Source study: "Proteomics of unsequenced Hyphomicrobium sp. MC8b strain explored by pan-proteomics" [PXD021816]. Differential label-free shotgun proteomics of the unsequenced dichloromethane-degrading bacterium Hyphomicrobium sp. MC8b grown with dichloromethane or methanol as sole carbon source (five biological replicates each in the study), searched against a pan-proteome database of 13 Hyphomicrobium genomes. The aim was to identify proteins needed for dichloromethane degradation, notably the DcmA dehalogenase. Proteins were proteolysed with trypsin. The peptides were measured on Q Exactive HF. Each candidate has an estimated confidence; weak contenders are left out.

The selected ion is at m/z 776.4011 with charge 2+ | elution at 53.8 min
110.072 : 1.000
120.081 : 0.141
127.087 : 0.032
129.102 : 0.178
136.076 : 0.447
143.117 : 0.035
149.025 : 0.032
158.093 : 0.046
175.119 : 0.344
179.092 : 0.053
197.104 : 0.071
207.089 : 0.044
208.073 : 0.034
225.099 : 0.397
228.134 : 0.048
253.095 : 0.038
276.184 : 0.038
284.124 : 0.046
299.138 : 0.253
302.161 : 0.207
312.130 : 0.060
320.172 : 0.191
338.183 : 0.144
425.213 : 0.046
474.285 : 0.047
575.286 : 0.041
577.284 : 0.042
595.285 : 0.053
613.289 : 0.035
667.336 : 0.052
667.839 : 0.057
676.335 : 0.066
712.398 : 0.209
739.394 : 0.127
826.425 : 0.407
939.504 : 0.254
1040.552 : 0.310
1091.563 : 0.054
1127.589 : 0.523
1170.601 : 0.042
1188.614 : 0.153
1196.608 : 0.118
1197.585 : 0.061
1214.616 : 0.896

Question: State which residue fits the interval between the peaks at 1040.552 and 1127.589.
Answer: The residue matching the gap of 87.037 is serine (S), residue mass 87.032.

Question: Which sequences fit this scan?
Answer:
  LSHSSTISFNFGVR, probability 0.99

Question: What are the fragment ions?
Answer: 110.072 is imm(H) | 1214.616 is y11 | 1127.589 is y10 | 826.425 is y7 | 225.099 is internal SH | 175.119 is y1 | 1040.552 is y9 | 939.504 is y8 | 320.172 is b3-H2O | 338.183 is b3 | 120.081 is imm(F) | 739.394 is y6 | 1196.608 is y11-H2O | 197.104 is internal SH-CO | 676.335 is y12++ | 1197.585 is y11-NH3 | 312.130 is internal SHS | 667.839 is y12-H2O++ isotope | 595.285 is b6-H2O | 667.336 is y12-H2O++ | 425.213 is b4 | 158.093 is y1-NH3 | 207.089 is internal SH-H2O | 575.286 is y5-NH3 | 613.289 is b6